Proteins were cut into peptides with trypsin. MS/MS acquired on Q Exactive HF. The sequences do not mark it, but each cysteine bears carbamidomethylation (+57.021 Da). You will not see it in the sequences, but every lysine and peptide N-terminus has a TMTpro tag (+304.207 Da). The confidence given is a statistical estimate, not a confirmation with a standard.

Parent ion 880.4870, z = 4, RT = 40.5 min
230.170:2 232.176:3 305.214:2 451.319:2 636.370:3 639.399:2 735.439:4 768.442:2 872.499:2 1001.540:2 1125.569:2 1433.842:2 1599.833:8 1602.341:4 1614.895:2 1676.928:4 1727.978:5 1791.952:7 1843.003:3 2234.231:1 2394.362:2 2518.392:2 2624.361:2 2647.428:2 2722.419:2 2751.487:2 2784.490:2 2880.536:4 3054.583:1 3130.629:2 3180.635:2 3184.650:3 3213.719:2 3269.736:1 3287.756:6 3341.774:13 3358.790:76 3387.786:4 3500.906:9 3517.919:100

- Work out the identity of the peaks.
  y1 451.319; y3 639.399; y4 768.442; y8 1125.569; y10 1614.895; y11 1727.978; y12 1843.003; y15 2518.392; y16 2647.428; y17 2784.490; b3 636.370; b4 735.439; b5 872.499; b6 1001.540; b7 1433.842; b9 1676.928; b10 1791.952; b13 2394.362; b17 2751.487; b18 2880.536; cleaved tag 305.214

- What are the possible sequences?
  TMVVHEKQDDLGKGGNEESTK - confident, 99%

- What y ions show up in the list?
  y1, y3, y4, y8, y10, y11, y12, y15, y16 and y17.

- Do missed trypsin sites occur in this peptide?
  2 missed: after K7 and K13.